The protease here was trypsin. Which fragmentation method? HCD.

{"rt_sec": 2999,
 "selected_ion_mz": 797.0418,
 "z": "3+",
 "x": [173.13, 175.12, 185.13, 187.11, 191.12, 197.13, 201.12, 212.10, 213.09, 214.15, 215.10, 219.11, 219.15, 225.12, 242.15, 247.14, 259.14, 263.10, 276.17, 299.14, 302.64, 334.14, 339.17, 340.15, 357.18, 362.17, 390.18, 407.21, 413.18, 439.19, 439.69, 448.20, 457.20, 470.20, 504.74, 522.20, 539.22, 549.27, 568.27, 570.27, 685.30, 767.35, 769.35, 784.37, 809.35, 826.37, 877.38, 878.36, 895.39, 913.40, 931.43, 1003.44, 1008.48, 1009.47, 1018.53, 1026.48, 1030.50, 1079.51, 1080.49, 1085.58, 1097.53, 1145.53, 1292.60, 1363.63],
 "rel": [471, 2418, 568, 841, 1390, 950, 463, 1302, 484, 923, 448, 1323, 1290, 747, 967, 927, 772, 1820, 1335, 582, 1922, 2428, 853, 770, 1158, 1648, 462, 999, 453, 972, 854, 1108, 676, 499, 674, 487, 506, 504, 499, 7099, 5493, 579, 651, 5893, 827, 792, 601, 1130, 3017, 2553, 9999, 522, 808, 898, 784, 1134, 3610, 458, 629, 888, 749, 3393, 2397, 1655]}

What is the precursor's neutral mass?
2388.104 Da [(m/z − 1.00728) × 3].

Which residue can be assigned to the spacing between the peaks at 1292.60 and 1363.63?
The match is alanine (A): gap 71.03, residue mass 71.04.

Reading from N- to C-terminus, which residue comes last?
R, arginine.

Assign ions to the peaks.
- y_7, 931.43
- y_4, 570.27
- y_6, 784.37
- y_5, 685.30
- y_8, 1030.50
- y_9, 1145.53
- b_9-H2O, 895.39
- b_9, 913.40
- int. AFD, 334.14
- y_1, 175.12
- y_10, 1292.60
- int. FD, 263.10
- y_11, 1363.63
- int. FDV, 362.17
- int. AF-CO, 191.12
- y_2, 276.17
- int. AF, 219.11
- int. PN, 212.10
- int. VF-CO, 219.15
- b_3, 357.18
- b_10, 1026.48
- y_3, 407.21
- b_2, 242.15
- int. VF, 247.14
- a_2, 214.15
- b_10-H2O iso1, 1009.47
- b_3-H2O, 339.17
- int. DV-CO, 187.11
- b_8-NH3, 809.35
- b_10-H2O, 1008.48
- b_8, 826.37
- y_2-NH3, 259.14
- b_3-NH3, 340.15
- b_2-NH3, 225.12
- b_7, 769.35
- b_11-NH3, 1080.49
- int. PNS, 299.14
- y_6-NH3, 767.35
- int. IA, 185.13
- int. PNSNG, 470.20
- b_5, 568.27
- int. DP, 213.09
- int. SI-CO, 173.13
- int. SI, 201.12
- y_3-NH3, 390.18
- b_11-H2O, 1079.51
- int. PNSN, 413.18
- int. DV, 215.10

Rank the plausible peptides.
QLDPNSNGSIAFDVFVDYMTR [near certain]

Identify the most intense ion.
That peak, m/z 931.43, is y_7: the last 7 residues (FVDYMTR), charge 1+.

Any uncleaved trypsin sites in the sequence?
Zero.